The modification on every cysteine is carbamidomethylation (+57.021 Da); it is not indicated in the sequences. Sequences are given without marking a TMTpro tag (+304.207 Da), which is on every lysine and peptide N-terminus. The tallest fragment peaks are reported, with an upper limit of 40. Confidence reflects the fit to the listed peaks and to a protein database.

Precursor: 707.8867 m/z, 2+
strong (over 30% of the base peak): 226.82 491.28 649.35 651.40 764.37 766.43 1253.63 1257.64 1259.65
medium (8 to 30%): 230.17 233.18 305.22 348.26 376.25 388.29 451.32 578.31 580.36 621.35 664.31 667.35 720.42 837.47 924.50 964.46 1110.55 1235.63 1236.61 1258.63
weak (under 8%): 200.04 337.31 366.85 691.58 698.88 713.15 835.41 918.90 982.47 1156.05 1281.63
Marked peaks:
451.32 → y1+
580.36 → y2+
651.40 → y3+
766.43 → y4+
837.47 → y5+
924.50 → y6+
376.25 → b1+
491.28 → b2+
578.31 → b3+
649.35 → b4+
764.37 → b5+
835.41 → b6+
964.46 → b7+
348.26 → a1+
621.35 → a4+
698.88 → parent-H2O++
305.22 → cleaved tag
Rank 1: ADSADAEK
Chance of being right: 99%
Modifications: only the fixed ones | Formula: C47[13C]14H101N11[15N]4O22 | Intensity explained: 54% | Residues whose order the peaks leave open: none

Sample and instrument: The digestion used trypsin. Note that the instrument was Orbitrap Fusion Lumos.